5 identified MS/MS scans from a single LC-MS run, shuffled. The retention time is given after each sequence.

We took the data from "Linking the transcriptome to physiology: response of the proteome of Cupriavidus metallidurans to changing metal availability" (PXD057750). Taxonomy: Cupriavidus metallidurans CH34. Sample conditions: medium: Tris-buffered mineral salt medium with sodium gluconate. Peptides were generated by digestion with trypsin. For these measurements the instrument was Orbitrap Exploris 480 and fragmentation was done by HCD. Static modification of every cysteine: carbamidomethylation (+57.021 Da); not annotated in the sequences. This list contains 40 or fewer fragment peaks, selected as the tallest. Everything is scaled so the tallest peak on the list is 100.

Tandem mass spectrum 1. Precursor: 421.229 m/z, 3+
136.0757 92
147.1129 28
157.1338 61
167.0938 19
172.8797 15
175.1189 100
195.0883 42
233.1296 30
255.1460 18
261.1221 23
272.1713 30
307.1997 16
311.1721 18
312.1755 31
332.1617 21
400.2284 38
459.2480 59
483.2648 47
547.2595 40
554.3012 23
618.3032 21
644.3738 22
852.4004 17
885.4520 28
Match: ALKPYAAM[Oxidation]QPR
Estimated probability: 99%
Assigned peaks:
m/z 136.0757: Y immonium
m/z 157.1338: a2
m/z 175.1189: y1
m/z 233.1296: internal-PY-CO
m/z 255.1460: y2-NH3
m/z 261.1221: internal-PY
m/z 272.1713: y2
m/z 332.1617: internal-PYA
m/z 400.2284: y3
m/z 483.2648: y4-CH4SO
m/z 547.2595: y4
m/z 554.3012: y5-CH4SO
m/z 618.3032: y5
m/z 644.3738: b6
m/z 852.4004: y7
m/z 885.4520: y8-CH4SO
RT (min): 27.1

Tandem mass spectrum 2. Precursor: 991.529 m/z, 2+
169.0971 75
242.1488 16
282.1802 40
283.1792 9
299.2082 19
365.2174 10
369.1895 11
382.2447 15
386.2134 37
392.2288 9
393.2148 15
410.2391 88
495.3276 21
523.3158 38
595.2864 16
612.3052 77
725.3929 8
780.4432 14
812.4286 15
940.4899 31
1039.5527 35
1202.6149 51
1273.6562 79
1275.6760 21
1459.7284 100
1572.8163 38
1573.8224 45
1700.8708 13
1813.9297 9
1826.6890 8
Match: PALQLWAYVQSIPEPNR
Estimated probability: 99%
Assigned peaks:
m/z 169.0971: b2
m/z 242.1488: internal-LQ
m/z 282.1802: b3
m/z 369.1895: y3-NH3
m/z 382.2447: a4
m/z 386.2134: y3
m/z 392.2288: b4-H2O
m/z 393.2148: b4-NH3
m/z 410.2391: b4
m/z 595.2864: y5-NH3
m/z 612.3052: y5
m/z 725.3929: y6
m/z 780.4432: b7
m/z 812.4286: y7
m/z 940.4899: y8
m/z 1039.5527: y9
m/z 1202.6149: y10
m/z 1273.6562: y11
m/z 1459.7284: y12
m/z 1572.8163: y13
m/z 1573.8224: y13 M+1
m/z 1700.8708: y14
RT (min): 172.5

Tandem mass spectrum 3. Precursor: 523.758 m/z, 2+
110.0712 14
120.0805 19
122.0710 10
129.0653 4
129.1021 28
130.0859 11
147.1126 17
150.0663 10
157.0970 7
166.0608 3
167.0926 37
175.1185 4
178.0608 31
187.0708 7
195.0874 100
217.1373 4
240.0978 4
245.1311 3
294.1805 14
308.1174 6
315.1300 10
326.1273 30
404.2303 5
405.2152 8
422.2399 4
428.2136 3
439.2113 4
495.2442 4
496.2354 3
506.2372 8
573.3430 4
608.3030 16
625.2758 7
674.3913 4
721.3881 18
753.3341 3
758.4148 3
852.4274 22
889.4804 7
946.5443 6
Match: GHMLGEQFK
Estimated probability: 99%
Assigned peaks:
m/z 110.0712: H immonium
m/z 120.0805: F immonium
m/z 129.1021: y1-H2O
m/z 130.0859: y1-NH3
m/z 147.1126: y1
m/z 167.0926: a2
m/z 187.0708: internal-GE
m/z 195.0874: b2
m/z 217.1373: internal-ML-CO
m/z 245.1311: internal-ML
m/z 294.1805: y2
m/z 308.1174: b3-H2O
m/z 315.1300: internal-GEQ
m/z 326.1273: b3
m/z 404.2303: y3-H2O
m/z 405.2152: y3-NH3
m/z 422.2399: y3
m/z 428.2136: internal-LGEQ
m/z 439.2113: b4
m/z 495.2442: y8^2+
m/z 496.2354: b5
m/z 608.3030: y5
m/z 625.2758: b6
m/z 721.3881: y6
m/z 753.3341: b7
m/z 852.4274: y7
RT (min): 32.3

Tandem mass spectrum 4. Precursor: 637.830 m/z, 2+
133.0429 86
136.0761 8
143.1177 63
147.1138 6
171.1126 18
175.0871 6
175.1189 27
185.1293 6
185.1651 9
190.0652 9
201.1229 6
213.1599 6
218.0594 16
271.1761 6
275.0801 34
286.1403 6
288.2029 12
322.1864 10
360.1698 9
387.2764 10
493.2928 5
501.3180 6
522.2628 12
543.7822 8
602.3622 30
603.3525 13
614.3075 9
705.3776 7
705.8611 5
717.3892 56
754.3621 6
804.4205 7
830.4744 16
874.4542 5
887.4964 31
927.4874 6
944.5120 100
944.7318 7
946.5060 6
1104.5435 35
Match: GLCGGLN[Deamidated]TNVLR
Estimated probability: 95%
Assigned peaks:
m/z 133.0429: C(cam) immonium
m/z 143.1177: a2
m/z 171.1126: b2
m/z 175.1189: y1
m/z 185.1651: internal-VL-CO
m/z 190.0652: internal-CG-CO
m/z 213.1599: internal-VL
m/z 218.0594: internal-CG
m/z 271.1761: y2-NH3
m/z 275.0801: internal-CGG
m/z 286.1403: internal-GLN[Deamidated]
m/z 288.2029: y2
m/z 501.3180: y4
m/z 602.3622: y5
m/z 717.3892: y6
m/z 830.4744: y7
m/z 887.4964: y8
m/z 927.4874: y9-NH3
m/z 944.5120: y9
m/z 1104.5435: y10
RT (min): 73.3

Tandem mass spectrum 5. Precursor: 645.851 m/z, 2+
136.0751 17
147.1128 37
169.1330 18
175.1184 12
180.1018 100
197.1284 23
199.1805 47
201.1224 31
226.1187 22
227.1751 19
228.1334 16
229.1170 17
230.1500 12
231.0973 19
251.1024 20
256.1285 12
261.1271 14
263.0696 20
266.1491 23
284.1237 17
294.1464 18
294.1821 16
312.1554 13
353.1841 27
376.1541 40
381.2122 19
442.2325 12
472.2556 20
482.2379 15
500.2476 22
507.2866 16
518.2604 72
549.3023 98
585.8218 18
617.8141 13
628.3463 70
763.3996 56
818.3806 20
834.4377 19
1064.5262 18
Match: LLTEAPGESVFK
Estimated probability: 99%
Assigned peaks:
m/z 147.1128: y1
m/z 199.1805: a2
m/z 226.1187: internal-APG
m/z 227.1751: b2
m/z 284.1237: internal-PGE
m/z 294.1821: y2
m/z 482.2379: y9^2+
m/z 763.3996: y7
m/z 834.4377: y8
m/z 1064.5262: y10
RT (min): 75.8